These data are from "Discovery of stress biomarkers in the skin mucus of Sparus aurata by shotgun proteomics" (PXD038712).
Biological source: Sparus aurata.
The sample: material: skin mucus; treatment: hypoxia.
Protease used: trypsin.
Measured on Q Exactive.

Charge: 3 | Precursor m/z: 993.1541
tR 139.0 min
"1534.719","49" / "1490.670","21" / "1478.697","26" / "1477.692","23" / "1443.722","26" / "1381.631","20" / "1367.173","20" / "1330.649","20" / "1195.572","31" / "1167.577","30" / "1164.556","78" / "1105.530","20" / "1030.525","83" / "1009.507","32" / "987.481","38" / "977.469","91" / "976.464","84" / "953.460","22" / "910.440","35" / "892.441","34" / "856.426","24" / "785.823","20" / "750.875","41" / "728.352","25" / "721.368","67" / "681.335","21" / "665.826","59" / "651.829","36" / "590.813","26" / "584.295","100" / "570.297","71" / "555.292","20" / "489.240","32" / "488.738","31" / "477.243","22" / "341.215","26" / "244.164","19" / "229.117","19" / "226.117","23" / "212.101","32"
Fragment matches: {"internal PN": 212.101, "b2": 229.117, "y5": 477.243, "b10++": 584.295, "b11++": 665.826, "y7": 681.335, "b13++": 750.875, "b15++": 856.426, "y9": 910.440, "b18-NH3++": 976.464, "p-NH3+++": 987.481, "y10": 1009.507, "b9": 1030.525, "b10": 1167.577, "y12": 1195.572, "b11": 1330.649, "b12": 1443.722, "y15": 1477.692, "y15 iso1": 1478.697, "y16": 1534.719}
Peptide: LDNDRVIGFHYLGPNAGEVTQGFGAAMK, probability 90%
Formula: C132H201N37O40S; Bonds covered: 12 of 27; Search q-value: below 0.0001; Protein: thioredoxin-disulfide reductase (NADPH) (TXNRD3, A0A671UZH0); Order taken from the database: L1-D2, N3-F9, P14-N15, G17-E18, T20-Q21, G22-F23, G24-K28